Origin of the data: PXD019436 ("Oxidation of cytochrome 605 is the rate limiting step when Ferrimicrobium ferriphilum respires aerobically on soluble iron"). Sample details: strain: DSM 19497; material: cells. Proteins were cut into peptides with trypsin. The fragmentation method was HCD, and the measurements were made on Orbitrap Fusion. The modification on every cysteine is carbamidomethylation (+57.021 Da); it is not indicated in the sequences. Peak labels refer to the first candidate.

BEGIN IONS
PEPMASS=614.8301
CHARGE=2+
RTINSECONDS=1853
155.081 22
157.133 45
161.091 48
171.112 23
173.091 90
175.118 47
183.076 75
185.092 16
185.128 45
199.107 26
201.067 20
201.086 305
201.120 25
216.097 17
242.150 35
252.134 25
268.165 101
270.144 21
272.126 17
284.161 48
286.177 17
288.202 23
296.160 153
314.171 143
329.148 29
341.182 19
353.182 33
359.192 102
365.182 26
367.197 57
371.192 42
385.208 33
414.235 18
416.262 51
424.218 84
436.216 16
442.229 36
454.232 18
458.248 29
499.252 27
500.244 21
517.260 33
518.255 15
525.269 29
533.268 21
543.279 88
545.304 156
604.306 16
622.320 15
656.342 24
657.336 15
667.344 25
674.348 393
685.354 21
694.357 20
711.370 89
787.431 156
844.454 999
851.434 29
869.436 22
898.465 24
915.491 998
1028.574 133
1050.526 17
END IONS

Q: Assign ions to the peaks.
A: y1 at 175.118 | y2 at 288.202 | y3 at 416.262 | y4 at 545.304 | y5 at 674.348 | y6 at 787.431 | y7 at 844.454 | y8 at 915.491 | y8^2 at 458.248 | y9 at 1028.574 | b2 at 201.086 | b3 at 314.171 | b4 at 385.208 | b5 at 442.229 | y5-H2O at 656.342 | y8-NH3 at 898.465 | b2-H2O at 183.076 | b3-H2O at 296.160 | b4-H2O at 367.197 | b5-H2O at 424.218 | a2 at 173.091 | a3 at 286.177 | a5 at 414.235 | int AI-CO at 157.133 | int GL at 171.112 | int AI at 185.128 | int QI at 242.150 | int EQI-H2O at 353.182 | int EQI at 371.192

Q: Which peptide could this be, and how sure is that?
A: {"Q[Deamidated]AIAGLEEQIR": "very high"}

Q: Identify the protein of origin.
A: Putative zinc ribbon domain protein (FEAC_15470, A0A0D8FU14), residues 35 to 45.